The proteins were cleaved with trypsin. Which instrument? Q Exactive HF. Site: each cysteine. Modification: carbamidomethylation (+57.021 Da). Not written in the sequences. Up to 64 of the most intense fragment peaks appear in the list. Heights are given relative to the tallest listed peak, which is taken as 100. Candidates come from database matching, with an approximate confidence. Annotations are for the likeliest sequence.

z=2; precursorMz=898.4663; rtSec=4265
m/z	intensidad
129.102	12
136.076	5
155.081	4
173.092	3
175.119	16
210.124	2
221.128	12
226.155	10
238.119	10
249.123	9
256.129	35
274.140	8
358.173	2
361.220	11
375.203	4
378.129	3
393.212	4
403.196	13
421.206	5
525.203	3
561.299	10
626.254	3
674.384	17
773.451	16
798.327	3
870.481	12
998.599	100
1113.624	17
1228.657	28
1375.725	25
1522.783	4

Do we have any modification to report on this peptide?
No, none.

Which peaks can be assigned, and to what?
175.12 → y1 +R
361.22 → y3 +VS
561.30 → y5 +AE
674.38 → y6 +I
773.45 → y7 +V
998.60 → y9 +PK
1113.62 → y10 +D
1228.66 → y11 +D
1375.73 → y12 +F
1522.78 → y13 +F
173.09 → b2 +AT
274.14 → b3 +T
421.21 → b4 +F
798.33 → b7 +FDD
155.08 → b2-H2O
256.13 → b3-H2O
403.20 → b4-H2O
393.21 → a4
221.13 → internal-TF-CO
226.16 → internal-PK
249.12 → internal-TF
378.13 → internal-FDD

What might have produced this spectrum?
ATTFFDDPKVIAEVSR, 99%

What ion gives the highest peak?
The peak at m/z 998.599 comes from y9, that is, the last 9 residues (PKVIAEVSR), charge 1+.